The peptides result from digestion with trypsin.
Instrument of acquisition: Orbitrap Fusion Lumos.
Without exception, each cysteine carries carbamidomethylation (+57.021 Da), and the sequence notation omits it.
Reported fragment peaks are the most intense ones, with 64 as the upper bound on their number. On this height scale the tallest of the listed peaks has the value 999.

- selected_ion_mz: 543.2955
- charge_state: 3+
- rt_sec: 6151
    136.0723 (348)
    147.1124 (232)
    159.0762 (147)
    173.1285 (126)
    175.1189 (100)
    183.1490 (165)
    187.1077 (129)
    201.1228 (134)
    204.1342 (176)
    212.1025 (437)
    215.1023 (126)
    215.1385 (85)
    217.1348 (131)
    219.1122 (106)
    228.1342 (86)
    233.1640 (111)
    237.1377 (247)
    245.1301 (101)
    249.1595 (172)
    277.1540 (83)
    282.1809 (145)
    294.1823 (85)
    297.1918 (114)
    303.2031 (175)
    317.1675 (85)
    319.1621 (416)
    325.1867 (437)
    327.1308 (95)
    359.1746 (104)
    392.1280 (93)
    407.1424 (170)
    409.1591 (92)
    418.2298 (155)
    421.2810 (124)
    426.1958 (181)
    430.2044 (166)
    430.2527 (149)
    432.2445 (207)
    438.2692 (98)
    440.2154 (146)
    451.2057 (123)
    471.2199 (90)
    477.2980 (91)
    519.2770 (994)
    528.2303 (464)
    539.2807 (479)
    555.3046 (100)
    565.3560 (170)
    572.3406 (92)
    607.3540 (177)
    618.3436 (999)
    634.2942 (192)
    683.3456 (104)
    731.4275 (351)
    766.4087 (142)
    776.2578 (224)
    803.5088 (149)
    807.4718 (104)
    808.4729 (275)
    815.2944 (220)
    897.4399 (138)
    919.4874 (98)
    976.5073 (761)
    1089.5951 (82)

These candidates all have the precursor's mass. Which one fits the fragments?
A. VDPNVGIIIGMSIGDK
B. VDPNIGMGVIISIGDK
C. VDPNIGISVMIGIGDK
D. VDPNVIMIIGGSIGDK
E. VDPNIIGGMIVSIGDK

The peptide is VDPNIIGGMIVSIGDK (E).

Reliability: very strong, 99%
Assignments: y1 = 147.11, internal SI-CO = 173.13, a2 = 187.11, internal SI = 201.12, internal PN = 212.10, b2 = 215.10, internal MI-CO = 217.13, internal NI = 228.13, internal MI = 245.13, y3 = 319.16, internal PNI = 325.19, internal DPN = 327.13, internal IGGM = 359.17, b4 = 426.20, y4 = 432.24, internal PNII = 438.27, internal DPNI = 440.22, y5 = 519.28, b5 = 539.28, y6 = 618.34, y7 = 731.43, b8 = 766.41, b9 = 897.44, y9 = 919.49, y10 = 976.51, y11 = 1089.60